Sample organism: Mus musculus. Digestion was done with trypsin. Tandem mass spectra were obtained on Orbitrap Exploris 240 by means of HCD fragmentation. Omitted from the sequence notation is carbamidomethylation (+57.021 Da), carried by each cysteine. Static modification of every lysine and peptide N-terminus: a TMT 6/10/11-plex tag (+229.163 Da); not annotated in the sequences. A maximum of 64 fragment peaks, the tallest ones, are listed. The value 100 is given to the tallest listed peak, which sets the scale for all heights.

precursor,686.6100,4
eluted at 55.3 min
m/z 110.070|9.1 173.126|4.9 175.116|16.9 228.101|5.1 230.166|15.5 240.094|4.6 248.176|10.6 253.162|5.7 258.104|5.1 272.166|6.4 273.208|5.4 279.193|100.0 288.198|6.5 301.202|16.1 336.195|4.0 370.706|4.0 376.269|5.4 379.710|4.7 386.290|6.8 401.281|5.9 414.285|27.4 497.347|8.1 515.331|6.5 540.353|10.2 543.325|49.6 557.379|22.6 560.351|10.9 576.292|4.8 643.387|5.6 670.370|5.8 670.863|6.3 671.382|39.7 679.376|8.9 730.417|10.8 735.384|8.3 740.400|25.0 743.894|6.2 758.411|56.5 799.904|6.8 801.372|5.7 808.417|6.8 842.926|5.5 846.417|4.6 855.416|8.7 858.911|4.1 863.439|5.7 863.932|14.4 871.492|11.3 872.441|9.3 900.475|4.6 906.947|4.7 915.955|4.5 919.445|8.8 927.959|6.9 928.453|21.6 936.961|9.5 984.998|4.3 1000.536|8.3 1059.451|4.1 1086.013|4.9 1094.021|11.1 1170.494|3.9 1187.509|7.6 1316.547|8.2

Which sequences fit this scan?
AIEQSIEQEEGLNRSSADLRIR
Confidence: secure
Alternatives: none close

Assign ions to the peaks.
y4^2+ 279.193
b5 758.411
b3 543.325
b4 671.382
b2 414.285
b5-H2O 740.400
y4 557.379
y16-NH3^2+ 928.453
y1 175.116
b1 301.202
whole tag 230.166
y15-NH3^2+ 863.932
b6 871.492
b18^2+ 1094.021
a5 730.417
y4-NH3 540.353
y16^2+ 936.961
y15^2+ 872.441
y12^2+ 679.376
y13-NH3^2+ 735.384
b7 1000.536
y16-H2O^2+ 927.959
y14^2+ 808.417
y14-NH3^2+ 799.904
a2 386.290
y2 288.198
a3 515.331
y12-NH3^2+ 670.863
y13^2+ 743.894
y12-H2O^2+ 670.370
y15-H2O^2+ 863.439
a4 643.387
a1 273.208
int. EQ 258.104
y8-NH3 900.475
int. EQ-H2O 240.094
y17-NH3^2+ 984.998

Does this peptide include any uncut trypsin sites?
Yes: after R14 and R20 (2 in all).

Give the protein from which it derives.
Syntaxin-1B (Stx1b, P61264), residues 94 to 115.

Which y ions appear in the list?
y1, y2, y4, y12, y13, y14, y15 and y16.